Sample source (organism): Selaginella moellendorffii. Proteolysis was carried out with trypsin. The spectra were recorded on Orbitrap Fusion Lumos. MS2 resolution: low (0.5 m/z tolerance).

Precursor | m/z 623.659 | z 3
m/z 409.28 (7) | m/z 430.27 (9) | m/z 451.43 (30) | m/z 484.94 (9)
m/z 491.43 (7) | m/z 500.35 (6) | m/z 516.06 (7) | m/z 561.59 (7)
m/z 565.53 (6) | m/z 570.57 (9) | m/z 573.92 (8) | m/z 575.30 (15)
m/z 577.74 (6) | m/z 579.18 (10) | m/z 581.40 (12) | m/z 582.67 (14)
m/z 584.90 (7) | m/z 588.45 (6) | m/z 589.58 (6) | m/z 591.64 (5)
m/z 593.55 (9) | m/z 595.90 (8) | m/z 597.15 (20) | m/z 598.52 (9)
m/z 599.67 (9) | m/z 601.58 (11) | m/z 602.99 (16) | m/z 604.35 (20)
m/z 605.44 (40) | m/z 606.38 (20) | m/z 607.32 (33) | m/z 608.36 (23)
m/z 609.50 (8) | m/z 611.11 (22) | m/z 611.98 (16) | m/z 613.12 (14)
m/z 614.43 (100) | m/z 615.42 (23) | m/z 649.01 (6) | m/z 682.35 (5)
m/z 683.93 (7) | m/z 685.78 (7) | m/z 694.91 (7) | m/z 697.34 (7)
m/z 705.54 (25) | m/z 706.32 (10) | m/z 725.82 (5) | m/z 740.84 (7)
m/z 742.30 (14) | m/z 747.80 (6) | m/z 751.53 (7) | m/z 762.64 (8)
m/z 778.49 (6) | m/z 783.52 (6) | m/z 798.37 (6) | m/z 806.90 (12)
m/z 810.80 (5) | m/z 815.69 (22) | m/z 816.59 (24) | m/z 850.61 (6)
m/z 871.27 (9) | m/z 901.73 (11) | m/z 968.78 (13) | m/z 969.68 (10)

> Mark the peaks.
491.43: y_4; 604.35: y_5; 705.54: y_6; 901.73: y_8; 451.43: y_8++; 516.06: y_9++; 742.30: y_13++; 806.90: y_14++; 871.27: y_15++; 581.40: y_15+++; 500.35: b_5; 968.78: b_9; 484.94: b_9++; 969.68: b_9 M+1

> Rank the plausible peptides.
GAEELKPNEPVTLETNK
Match probability: 99%

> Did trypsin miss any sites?
Zero missed sites.